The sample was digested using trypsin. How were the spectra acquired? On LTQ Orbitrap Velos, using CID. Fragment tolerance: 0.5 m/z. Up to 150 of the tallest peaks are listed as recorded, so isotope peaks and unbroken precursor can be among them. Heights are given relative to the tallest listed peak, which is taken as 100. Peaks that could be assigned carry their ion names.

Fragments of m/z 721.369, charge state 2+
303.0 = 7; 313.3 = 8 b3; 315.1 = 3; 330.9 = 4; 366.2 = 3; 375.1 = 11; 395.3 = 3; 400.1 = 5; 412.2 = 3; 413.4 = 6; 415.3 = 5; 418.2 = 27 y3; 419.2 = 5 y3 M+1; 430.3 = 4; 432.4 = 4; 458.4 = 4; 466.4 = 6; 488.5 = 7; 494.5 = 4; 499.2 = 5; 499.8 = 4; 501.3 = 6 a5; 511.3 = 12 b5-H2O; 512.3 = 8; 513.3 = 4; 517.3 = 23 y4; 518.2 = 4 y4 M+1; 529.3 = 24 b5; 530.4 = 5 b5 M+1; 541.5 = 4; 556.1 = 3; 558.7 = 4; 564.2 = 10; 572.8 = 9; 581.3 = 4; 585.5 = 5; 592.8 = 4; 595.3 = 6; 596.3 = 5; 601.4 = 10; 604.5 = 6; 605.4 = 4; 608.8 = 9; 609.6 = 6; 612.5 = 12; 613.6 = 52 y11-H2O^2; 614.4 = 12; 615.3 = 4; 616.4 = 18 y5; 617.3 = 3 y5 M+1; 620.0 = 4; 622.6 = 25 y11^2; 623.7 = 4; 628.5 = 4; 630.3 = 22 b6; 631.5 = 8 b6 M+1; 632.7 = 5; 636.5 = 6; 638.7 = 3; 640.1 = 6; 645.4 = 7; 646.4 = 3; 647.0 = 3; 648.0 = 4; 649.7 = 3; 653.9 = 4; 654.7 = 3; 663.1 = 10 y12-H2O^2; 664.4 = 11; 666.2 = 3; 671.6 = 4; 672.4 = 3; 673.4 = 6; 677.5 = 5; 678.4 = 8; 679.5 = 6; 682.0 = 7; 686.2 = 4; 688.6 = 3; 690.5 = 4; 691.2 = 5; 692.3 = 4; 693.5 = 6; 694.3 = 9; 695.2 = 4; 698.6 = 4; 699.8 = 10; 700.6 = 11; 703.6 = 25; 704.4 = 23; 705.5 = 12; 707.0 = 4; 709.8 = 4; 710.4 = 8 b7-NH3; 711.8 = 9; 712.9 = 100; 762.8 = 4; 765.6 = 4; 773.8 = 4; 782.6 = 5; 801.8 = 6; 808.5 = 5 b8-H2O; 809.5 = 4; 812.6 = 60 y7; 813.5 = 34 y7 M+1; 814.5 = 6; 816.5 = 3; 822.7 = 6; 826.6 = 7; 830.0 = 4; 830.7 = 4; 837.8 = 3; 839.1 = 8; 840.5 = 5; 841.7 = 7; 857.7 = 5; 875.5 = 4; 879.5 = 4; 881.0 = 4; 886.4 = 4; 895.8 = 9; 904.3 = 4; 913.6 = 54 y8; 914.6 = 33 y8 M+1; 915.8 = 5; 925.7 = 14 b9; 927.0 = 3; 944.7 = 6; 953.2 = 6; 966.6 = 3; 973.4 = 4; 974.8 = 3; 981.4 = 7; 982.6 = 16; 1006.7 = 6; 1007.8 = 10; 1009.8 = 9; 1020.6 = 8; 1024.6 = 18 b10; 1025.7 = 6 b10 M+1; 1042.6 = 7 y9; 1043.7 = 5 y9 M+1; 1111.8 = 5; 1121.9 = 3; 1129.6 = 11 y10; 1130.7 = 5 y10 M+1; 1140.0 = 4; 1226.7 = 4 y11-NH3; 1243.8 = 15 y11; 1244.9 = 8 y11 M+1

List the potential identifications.
1) VVNSETPVVVDFH, 99%

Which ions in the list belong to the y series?
y3, y4, y5, y7, y8, y9, y10 and y11.

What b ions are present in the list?
b3, b5, b6, b9 and b10.